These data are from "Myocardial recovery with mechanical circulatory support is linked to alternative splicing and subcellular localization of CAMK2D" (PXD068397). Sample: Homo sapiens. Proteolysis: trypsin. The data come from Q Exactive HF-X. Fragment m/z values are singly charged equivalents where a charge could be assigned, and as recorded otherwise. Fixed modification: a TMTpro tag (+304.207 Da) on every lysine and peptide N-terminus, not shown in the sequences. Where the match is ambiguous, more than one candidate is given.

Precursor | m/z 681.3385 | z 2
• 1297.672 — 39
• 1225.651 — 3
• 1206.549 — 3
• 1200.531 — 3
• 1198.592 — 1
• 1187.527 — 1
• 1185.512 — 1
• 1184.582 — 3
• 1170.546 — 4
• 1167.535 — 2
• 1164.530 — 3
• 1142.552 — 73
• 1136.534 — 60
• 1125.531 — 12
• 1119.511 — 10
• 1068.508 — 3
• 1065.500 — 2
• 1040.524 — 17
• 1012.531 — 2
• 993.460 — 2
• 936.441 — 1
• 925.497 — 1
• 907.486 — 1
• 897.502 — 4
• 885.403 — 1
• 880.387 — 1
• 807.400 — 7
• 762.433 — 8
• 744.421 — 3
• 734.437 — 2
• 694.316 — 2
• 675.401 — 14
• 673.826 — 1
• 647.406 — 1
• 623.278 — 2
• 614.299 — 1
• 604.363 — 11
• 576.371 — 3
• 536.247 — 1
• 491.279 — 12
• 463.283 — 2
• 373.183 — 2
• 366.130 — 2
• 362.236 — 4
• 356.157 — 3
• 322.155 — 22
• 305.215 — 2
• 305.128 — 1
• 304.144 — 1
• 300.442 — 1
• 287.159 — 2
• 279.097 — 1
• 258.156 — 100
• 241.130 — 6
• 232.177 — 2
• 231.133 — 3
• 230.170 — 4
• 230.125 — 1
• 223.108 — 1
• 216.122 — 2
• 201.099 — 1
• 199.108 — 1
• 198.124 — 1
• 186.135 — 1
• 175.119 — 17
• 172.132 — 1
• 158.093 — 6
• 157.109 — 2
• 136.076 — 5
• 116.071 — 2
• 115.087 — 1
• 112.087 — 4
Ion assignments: 175.119 [y1]; 322.155 [y2]; 362.236 [b1]; 491.279 [b2]; 604.363 [b3]; 675.401 [b4]; 762.433 [b5]; 925.497 [b6]; 1040.524 [b7]; 157.109 [y1-H2O]; 158.093 [y1-NH3]; 258.156 [y2-CH4SO]; 304.144 [y2-H2O]; 305.128 [y2-NH3]; 373.183 [y3-CH4SO]; 536.247 [y4-CH4SO]; 623.278 [y5-CH4SO]; 694.316 [y6-CH4SO]; 807.400 [y7-CH4SO]; 936.441 [y8-CH4SO]; 744.421 [b5-H2O]; 907.486 [b6-H2O]; 463.283 [a2]; 576.371 [a3]; 647.406 [a4]; 734.437 [a5]; 897.502 [a6]; 1012.531 [a7]; 366.130 [int(SYD)]; 112.087 [imm(R-NH3)]; 136.076 [imm(Y)]; 305.215 [whole tag]
Best candidate: GELASYDM(ox)R
Probability: 0.99
Mods: oxidation on M8; Matched intensity: 50%; Bond coverage: 8 of 8; Source protein: Isocitrate dehydrogenase [NAD] subunit beta, mitochondrial (IDH3B, O43837); Residues: 123-131; Protein's organism: Homo sapiens; Observed mass: 1360.662 Da